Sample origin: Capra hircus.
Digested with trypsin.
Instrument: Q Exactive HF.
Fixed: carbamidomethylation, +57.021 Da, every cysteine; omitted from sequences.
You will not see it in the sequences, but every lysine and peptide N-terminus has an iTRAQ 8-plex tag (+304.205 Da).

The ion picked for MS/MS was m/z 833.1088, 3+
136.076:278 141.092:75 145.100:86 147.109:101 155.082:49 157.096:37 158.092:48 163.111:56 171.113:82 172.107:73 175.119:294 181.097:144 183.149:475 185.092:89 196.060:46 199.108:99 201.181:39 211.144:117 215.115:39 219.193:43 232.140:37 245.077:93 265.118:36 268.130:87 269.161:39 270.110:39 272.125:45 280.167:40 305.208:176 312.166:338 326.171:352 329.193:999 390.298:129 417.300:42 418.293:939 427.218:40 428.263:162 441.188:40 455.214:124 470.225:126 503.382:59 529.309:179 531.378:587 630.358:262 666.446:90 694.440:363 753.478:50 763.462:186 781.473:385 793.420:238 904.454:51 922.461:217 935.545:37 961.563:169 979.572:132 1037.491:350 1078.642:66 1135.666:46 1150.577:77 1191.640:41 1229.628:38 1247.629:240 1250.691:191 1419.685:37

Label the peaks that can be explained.
136.076,imm. Y
155.082,int PG
157.096,int VG
158.092,y1-NH3
171.113,int PT-CO
175.119,y1
181.097,int PT-H2O
183.149,int PI-CO
185.092,int SP
199.108,int PT
211.144,int PI
215.115,y2-NH3
232.140,y2
245.077,int DE
265.118,int YT
270.110,int GDP
272.125,int VGD
312.166,y3-NH3
326.171,int DPI
329.193,y3
390.298,a1
418.293,b1
428.263,y4
455.214,int PIDE
470.225,int PTVGD
503.382,a2
529.309,y5
531.378,b2
630.358,y6
666.446,a3
694.440,b3
753.478,a4
763.462,b4-H2O
781.473,b4
793.420,y7
904.454,y8-H2O
922.461,y8
961.563,b6-H2O
979.572,b6
1037.491,y9
1078.642,b7
1135.666,b8
1150.577,y10
1229.628,y11-H2O
1247.629,y11
1250.691,b9
1419.685,y13

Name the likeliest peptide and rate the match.
IIYSPTVGDPIDEYTTVPGR
Posterior probability: 99%

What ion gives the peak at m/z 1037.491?
What appears at m/z 1037.491 is y9, namely the last 9 residues (DEYTTVPGR), charge 1+.

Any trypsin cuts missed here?
None.

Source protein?
Collagen type XII alpha 1 chain (COL12A1, A0A452F8J7), residues 2053 to 2072; the same sequence is also encoded elsewhere (other genes: 2).

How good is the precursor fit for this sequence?
Calc. m/z 833.1091, error -0.4 ppm.